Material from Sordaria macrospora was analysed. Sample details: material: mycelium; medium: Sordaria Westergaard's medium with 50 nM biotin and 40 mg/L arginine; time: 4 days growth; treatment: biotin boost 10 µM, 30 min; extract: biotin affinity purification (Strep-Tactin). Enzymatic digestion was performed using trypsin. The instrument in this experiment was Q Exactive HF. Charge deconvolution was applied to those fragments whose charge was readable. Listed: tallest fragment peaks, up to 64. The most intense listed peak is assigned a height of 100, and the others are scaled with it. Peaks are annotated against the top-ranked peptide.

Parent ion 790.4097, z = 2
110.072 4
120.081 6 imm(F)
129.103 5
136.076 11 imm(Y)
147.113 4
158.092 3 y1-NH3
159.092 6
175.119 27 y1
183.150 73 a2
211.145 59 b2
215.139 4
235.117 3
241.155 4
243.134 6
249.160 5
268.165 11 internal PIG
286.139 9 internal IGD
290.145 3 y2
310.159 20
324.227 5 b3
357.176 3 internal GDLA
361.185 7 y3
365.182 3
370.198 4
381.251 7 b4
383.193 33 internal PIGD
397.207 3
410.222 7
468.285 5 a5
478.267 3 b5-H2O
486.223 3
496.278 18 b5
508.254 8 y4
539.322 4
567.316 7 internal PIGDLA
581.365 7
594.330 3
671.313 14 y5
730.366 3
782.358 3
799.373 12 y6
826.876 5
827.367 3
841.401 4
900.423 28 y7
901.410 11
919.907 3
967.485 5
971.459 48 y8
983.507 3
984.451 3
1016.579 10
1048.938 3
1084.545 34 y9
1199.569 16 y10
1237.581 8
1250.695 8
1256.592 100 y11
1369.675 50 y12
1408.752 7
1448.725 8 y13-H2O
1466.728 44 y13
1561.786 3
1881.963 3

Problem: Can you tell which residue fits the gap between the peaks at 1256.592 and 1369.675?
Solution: Peak-to-peak difference 113.083; matches leucine or isoleucine (L/I), residue mass 113.084.

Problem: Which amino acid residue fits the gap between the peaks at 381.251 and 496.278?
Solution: Gap 115.027: aspartate (D), residue mass 115.027.

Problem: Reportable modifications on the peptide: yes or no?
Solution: No, there is none to report.

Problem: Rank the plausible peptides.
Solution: LPIGDLATQYFADR (almost certain, 99%)

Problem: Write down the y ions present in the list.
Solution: y1, y2, y3, y4, y5, y6, y7, y8, y9, y10, y11, y12 and y13.